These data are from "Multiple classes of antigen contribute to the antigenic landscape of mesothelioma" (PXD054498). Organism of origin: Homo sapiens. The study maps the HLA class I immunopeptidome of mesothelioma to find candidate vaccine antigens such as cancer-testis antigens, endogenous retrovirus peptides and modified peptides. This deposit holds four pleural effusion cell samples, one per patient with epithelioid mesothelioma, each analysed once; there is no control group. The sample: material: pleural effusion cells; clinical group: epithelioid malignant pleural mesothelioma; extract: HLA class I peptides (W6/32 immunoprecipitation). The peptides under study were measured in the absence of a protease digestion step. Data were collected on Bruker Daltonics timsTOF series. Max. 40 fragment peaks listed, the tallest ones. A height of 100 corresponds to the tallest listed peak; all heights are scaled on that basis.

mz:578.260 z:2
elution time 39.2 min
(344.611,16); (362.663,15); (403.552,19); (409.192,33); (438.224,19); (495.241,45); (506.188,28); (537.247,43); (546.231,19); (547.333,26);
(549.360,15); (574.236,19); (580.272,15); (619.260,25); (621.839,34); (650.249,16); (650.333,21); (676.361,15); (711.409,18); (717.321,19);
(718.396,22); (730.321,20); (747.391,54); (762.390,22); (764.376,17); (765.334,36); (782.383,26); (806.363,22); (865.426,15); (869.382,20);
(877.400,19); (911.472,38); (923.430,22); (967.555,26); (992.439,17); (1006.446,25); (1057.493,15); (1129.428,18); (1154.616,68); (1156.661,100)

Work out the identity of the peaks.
[(537.25, "y4"), (911.47, "y7"), (409.19, "y3"), (506.19, "b4"), (619.26, "b5"), (1006.45, "b8"), (650.33, "y5"), (730.32, "b6-NH3"), (438.22, "b7^2"), (764.38, "y6")]

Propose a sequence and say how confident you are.
DEFNLQKMM
Confidence: very high

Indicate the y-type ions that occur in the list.
y3, y4, y5, y6 and y7.

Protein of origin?
ER membrane protein complex subunit 1 (EMC1, Q8N766), residues 528 to 536.